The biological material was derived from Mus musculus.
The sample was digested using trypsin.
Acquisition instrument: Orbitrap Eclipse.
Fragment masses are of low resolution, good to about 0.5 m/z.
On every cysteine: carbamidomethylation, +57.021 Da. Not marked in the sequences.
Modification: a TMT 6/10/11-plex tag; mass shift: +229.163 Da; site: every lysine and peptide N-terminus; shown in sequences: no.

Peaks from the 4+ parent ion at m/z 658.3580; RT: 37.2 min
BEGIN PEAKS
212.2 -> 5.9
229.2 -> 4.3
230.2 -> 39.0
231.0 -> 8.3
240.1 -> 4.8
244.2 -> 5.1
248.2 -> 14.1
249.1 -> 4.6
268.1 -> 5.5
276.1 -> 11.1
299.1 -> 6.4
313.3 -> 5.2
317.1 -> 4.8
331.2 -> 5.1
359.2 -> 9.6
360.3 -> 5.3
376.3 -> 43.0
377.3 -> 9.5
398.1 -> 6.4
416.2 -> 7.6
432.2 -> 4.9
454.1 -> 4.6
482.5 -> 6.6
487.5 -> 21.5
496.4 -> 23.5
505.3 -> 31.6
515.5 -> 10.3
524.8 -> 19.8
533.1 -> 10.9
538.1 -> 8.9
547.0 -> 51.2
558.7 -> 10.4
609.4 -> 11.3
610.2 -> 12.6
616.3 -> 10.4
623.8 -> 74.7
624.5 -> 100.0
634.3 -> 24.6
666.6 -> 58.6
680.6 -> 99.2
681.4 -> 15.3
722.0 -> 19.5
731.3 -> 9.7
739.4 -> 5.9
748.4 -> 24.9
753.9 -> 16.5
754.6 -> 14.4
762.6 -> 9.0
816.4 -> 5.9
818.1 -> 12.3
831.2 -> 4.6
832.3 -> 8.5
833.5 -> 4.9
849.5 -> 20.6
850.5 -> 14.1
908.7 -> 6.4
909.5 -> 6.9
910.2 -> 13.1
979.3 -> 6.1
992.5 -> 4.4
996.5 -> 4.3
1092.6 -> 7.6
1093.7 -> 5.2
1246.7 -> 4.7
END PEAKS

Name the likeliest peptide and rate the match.
- QKFETPGIM[+15.9949]QFTNEEK (confidence 0.99)

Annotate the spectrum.
359.2: y1-NH3
376.3: y1
377.3: y1 13C
496.4: b4 2+
505.3: y2
547.0: b5 2+
616.3: y3-H2O
623.8: b7 2+
634.3: y3
680.6: b8 2+
731.3: y4-NH3
748.4: y4
753.9: b9 2+
818.1: b10 2+
849.5: y5
850.5: y5 13C
996.5: y6
1092.6: b5
1093.7: b5 13C
1246.7: b7

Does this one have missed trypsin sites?
The enzyme failed to cut after K2, giving a count of 1.